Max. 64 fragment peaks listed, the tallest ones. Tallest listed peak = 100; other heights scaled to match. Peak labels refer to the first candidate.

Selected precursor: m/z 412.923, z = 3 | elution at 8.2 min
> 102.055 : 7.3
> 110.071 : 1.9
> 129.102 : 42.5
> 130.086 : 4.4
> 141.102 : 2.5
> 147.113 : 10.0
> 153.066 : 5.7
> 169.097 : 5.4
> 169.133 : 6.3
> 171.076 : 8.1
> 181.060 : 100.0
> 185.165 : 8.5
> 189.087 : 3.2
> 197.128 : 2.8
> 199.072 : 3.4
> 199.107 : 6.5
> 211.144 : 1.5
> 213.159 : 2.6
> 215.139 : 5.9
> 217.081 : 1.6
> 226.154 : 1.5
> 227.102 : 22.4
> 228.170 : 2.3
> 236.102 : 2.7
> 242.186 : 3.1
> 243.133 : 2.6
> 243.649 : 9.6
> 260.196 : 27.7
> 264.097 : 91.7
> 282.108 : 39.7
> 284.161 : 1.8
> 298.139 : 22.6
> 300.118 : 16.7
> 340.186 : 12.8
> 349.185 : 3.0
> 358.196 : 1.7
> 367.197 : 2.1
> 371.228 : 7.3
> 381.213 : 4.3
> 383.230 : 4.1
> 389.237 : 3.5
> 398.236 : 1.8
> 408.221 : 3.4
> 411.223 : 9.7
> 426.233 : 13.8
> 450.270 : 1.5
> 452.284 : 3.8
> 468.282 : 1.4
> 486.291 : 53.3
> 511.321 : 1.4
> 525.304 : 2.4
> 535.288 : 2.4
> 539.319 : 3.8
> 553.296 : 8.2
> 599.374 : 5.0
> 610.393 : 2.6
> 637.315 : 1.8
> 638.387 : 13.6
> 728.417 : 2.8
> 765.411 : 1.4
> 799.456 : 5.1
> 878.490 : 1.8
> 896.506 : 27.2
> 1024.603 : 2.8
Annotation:
- 102.055: imm E
- 129.102: y1-H2O
- 130.086: y1-NH3
- 147.113: y1
- 185.165: a2
- 211.144: b4-NH3++
- 213.159: b2
- 242.186: y2-H2O
- 243.649: y4++
- 260.196: y2
- 298.139: internal PAE
- 340.186: internal EIP
- 371.228: y3-H2O
- 389.237: y3
- 411.223: internal PAEI
- 426.233: internal KPAE
- 468.282: y4-H2O
- 486.291: y4
- 599.374: y5
- 610.393: a6
- 637.315: internal PAEIPE
- 638.387: b6
- 728.417: y6
- 799.456: y7
- 878.490: y8-H2O
- 896.506: y8
- 1024.603: y9
Best match: IVKPAEIPELK
Confidence: near certain
Modifications: none
Formula: C58H101N13O16
Calculated monoisotopic mass: 1235.7489 Da
Share of listed intensity explained: 44%
Cleavages seen: 9 of 10
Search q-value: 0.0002

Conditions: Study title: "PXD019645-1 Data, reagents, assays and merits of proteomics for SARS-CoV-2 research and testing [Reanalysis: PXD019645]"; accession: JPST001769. Cleaved with trypsin. Mass spectrometer: Orbitrap Fusion Lumos.